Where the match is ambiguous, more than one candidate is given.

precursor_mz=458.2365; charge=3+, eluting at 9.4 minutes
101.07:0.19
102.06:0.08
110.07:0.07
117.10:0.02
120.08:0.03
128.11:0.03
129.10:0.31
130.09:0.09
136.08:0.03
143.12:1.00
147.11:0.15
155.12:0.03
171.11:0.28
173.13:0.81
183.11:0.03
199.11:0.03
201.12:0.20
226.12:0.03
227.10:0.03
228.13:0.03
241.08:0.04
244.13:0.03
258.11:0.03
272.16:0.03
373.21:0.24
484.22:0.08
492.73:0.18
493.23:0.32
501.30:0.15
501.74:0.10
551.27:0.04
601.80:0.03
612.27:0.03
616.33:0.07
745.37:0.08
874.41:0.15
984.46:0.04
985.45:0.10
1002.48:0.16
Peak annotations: 101.07 -> imm(Q) | 102.06 -> imm(E) | 129.10 -> y1-H2O | 130.09 -> y1-NH3 | 143.12 -> a2 | 147.11 -> y1 | 171.11 -> b2 | 173.13 -> VT-CO internal | 183.11 -> VT-H2O internal | 199.11 -> PE-CO internal | 201.12 -> VT internal | 227.10 -> PE internal | 228.13 -> VQ internal | 244.13 -> DK internal | 258.11 -> QE internal | 272.16 -> b3 | 373.21 -> y3 | 492.73 -> y8-H2O^2 | 493.23 -> y8-NH3^2 | 501.30 -> y4 | 501.74 -> y8^2 | 551.27 -> y9^2 | 601.80 -> y10^2 | 616.33 -> y5 | 745.37 -> y6 | 874.41 -> y7 | 984.46 -> y8-H2O | 985.45 -> y8-NH3 | 1002.48 -> y8
Leading candidate: AVTVQEEDKPEK (prob. 0.99)
Mods: none; Formula: C58H97N15O23; Monoisotopic mass: 1371.6882 Da; Precursor mass error: -0.4 ppm; Share of listed intensity explained: 93%; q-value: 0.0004; Order not shown by the fragments: A1-V2, P10-E11

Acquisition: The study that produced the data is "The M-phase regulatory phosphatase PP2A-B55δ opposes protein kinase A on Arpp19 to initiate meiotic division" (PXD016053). The sample derives from Xenopus laevis. The digesting enzyme was trypsin. Measured on Q Exactive Plus.